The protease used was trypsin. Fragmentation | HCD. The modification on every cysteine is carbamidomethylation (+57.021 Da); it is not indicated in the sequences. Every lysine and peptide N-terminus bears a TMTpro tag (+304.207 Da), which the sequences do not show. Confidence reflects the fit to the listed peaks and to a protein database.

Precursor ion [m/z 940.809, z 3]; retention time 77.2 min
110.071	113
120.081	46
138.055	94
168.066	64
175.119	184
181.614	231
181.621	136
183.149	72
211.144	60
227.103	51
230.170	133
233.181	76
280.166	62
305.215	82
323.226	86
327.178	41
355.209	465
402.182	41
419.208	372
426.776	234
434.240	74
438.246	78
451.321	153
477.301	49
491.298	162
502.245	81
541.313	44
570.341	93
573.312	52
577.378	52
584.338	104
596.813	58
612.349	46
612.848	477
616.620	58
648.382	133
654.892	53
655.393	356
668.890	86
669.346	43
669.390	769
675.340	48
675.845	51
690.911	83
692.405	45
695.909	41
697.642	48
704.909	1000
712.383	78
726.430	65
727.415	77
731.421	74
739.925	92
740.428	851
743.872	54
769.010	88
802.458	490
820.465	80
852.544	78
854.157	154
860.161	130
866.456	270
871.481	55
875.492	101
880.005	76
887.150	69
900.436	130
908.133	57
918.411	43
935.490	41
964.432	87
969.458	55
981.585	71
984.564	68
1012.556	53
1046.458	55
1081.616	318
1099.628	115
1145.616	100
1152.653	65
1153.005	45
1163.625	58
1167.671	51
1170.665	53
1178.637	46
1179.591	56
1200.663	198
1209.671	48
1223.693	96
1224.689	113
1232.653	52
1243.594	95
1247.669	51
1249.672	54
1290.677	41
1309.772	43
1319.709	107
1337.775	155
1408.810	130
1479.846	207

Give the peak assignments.
175.119 y1 +R
419.208 y3 +PM(ox)
964.432 y8
852.544 b2 +KD
426.776 b2 2+
981.585 b3 +E
491.298 b3 2+
1167.671 b4 +W
584.338 b4 2+
1224.689 b5 +G
612.848 b5 2+
1337.775 b6 +L
669.390 b6 2+
1408.810 b7 +A
704.909 b7 2+
1479.846 b8 +A
740.428 b8 2+
355.209 y3-CH4SO
402.182 y3-NH3
502.245 y4-H3PO4
712.383 y6-H3PO4
866.456 y8-H3PO4
900.436 y8-CH4SO
1243.594 y11-H3PO4
695.909 b7-H2O 2+
731.421 b8-H2O 2+
880.005 b11-H3PO4 2+
1309.772 a6
183.149 int PI-CO
211.144 int PI
305.215 whole tag

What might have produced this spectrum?
KDEWGLAAPIS(ph)PGPLT(ph)PM(ox)R
Probability correct: 99%

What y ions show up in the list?
y1, y3 and y8.

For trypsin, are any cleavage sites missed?
Yes: after K1 (1 in all).

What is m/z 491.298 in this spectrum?
m/z 491.298 represents b3 2+, namely the first 3 residues (KDE), charge 2+.